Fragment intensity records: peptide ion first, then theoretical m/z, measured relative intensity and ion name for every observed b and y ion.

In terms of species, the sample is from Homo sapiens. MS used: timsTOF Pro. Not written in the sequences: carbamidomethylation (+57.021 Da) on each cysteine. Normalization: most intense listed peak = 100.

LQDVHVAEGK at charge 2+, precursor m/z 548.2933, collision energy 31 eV
- 333.177 37 [y3]
- 357.177 100 [b3]
- 404.214 41 [y4]
- 456.245 34 [b4]
- 503.282 85 [y5]
- 593.304 93 [b5]
- 640.341 53 [y6]
- 692.373 22 [b6]
- 739.410 84 [y7]
- 763.410 20 [b7]
- 854.437 97 [y8]
- 892.452 69 [b8]
- 982.495 38 [y9]

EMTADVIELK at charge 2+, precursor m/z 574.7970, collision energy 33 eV
- 260.197 21 [y2]
- 389.239 19 [y3]
- 502.324 100 [y4]
- 601.392 42 [y5]
- 647.271 10 [b6]
- 716.419 31 [y6]
- 787.456 57 [y7]
- 888.504 67 [y8]

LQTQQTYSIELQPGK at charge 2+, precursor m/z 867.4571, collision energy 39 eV
- 471.256 100 [b4]
- 542.330 31 [y5]
- 784.456 41 [y7]
- 1034.552 33 [y9]
- 1135.599 28 [y10]
- 1263.658 27 [y11]

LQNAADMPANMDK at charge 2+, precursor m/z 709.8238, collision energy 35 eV
- 427.230 97 [b4]
- 498.267 100 [b5]
- 675.313 81 [y6]
- 744.334 45 [b7]
- 806.354 81 [y7]
- 921.380 74 [y8]
- 992.418 45 [y9]
- 1063.455 82 [y10]
- 1177.498 40 [y11]

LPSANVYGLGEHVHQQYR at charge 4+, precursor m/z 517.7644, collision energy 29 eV
- 466.241 27 [y3]
- 483.256 34 [b5]
- 484.246 84 [y7++]
- 548.768 51 [y8++]
- 577.279 100 [y9++]
- 582.325 20 [b6]
- 594.299 38 [y4]
- 633.821 55 [y10++]
- 662.331 43 [y11++]
- 731.358 92 [y5]
- 743.863 24 [y12++]
- 793.397 24 [y13++]
- 830.427 31 [y6]
- 967.486 19 [y7]
- 1153.550 23 [y9]
- 1323.655 25 [y11]